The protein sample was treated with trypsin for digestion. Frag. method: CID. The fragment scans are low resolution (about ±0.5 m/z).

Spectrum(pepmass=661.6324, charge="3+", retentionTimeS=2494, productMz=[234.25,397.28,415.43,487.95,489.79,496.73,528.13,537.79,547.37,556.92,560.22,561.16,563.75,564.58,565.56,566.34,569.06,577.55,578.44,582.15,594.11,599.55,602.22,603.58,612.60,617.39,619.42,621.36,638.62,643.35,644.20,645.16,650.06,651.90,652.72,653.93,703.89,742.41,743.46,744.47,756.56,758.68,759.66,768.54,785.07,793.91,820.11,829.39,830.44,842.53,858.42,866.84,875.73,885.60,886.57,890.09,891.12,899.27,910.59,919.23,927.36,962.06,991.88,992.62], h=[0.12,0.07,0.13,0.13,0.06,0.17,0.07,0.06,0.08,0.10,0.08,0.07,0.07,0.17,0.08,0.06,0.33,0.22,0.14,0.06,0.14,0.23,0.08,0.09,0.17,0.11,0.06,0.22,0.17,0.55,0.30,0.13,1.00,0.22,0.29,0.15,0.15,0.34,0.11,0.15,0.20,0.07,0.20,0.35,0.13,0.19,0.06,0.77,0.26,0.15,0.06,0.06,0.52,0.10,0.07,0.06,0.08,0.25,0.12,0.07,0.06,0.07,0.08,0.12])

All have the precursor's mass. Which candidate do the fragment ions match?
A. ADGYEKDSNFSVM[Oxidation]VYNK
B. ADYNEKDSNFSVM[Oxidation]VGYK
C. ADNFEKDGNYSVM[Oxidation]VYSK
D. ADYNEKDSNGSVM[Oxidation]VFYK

Option C: ADNFEKDGNYSVM[Oxidation]VYSK. Counting the matched b and y ions gives 4 for A, 3 for B, 20 for C and 3 for D.

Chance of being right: 0.99
Explained peaks: 234.25 (y(2)); 397.28 (y(3)); 415.43 (y(7)^2+); 560.22 (b(5)-17); 569.06 (b(10)-18^2+); 621.36 (b(11)^2+); 643.35 (y(5)); 644.20 (y(5) 13C); 703.89 (y(12)^2+); 742.41 (y(6)); 743.46 (y(6) 13C); 744.47 (b(13)^2+); 768.54 (y(13)^2+); 785.07 (b(14)-18^2+); 793.91 (b(14)^2+); 829.39 (y(7)); 830.44 (y(7) 13C); 875.73 (b(15)^2+); 890.09 (y(15)-18^2+); 899.27 (y(15)^2+); 919.23 (b(16)^2+); 992.62 (y(8))